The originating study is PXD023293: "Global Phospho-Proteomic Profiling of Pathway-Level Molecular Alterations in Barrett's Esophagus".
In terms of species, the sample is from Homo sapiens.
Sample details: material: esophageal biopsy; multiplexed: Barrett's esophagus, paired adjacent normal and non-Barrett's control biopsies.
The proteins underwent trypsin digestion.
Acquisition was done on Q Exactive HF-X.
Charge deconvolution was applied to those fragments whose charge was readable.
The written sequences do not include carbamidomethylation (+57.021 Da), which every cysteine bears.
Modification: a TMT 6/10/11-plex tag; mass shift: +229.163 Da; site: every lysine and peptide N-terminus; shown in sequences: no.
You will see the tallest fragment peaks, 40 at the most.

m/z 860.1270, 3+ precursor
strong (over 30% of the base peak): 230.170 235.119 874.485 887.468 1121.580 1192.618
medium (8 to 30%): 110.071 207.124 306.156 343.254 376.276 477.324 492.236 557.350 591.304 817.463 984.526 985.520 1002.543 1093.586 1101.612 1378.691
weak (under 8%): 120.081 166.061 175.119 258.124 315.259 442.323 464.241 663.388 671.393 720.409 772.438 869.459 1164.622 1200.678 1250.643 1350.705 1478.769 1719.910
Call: LVDNTDPHAWVVQGPGGETK [99%]
Mods: only the fixed ones; Share of listed intensity explained: 94%; Cleavages seen: 18 of 19; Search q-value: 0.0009; Protein match: Envoplakin (EVPL, Q92817); Organism: Homo sapiens; Neutral mass: 2577.359 Da
Peak annotations: imm. H = 110.071, int. PH-CO = 207.124, cleaved tag = 230.170, int. PH = 235.119, int. AW = 258.124, int. PHA = 306.156, a1 = 315.259, b1 = 343.254, y1 = 376.276, b2 = 442.323, y2 = 477.324, int. PHAW = 492.236, b3 = 557.350, int. PHAWV = 591.304, y4 = 663.388, b4 = 671.393, y5 = 720.409, b5 = 772.438, y6 = 817.463, b6-H2O = 869.459, y7 = 874.485, b6 = 887.468, b7 = 984.526, y8-NH3 = 985.520, y8 = 1002.543, a8 = 1093.586, y9 = 1101.612, b8 = 1121.580, a9 = 1164.622, b9 = 1192.618, y10 = 1200.678, a10 = 1350.705, b10 = 1378.691